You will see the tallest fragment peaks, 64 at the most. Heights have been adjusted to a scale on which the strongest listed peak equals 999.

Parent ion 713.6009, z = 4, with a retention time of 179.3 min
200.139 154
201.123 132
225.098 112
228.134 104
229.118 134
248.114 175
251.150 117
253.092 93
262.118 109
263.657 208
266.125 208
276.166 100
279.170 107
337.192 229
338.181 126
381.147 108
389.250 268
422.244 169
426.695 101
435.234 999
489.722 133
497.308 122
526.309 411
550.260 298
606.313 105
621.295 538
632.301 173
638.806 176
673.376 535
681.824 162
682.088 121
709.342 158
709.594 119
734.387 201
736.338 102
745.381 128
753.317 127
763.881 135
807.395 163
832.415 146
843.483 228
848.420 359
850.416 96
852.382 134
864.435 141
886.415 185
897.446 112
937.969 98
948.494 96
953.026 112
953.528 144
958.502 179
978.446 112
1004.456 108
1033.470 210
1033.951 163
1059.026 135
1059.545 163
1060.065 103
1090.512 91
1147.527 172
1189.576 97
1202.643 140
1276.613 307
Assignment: GAHN(deam)GQGLGNAFLSHISAC(cam)DGIFHLTR (confidence 95%)
Error: +4.4 ppm; Backbone bonds with an ion: 14 of 26; Species: Homo sapiens; Measured neutral mass: 2850.374 Da; Residues whose order the peaks leave open: G1-H3, G5-L8, G9-A11, F12-L13, H15-I16, A18-C19, G21-I22, T26-R27
Ions assigned: 276.166 [y2], 389.250 [y3], 526.309 [y4], 263.657 [y4(2+)], 673.376 [y5], 337.192 [y5(2+)], 843.483 [y7], 422.244 [y7(2+)], 958.502 [y8], 1189.576 [y10], 1276.613 [y11], 638.806 [y11(2+)], 763.881 [y13(2+)], 807.395 [y14(2+)], 266.125 [b3], 381.147 [b4], 736.338 [b8], 978.446 [b11], 489.722 [b11(2+)], 248.114 [b3-18], 709.342 [prec-17(4+)], 228.134 [internal GLG], 338.181 [internal LSH], 709.594 [prec-17(4+) M+1]

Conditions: The analysed material came from Homo sapiens. The sample: strain: LoVo. The peptides come from proteins digested with trypsin. The method of fragmentation was HCD.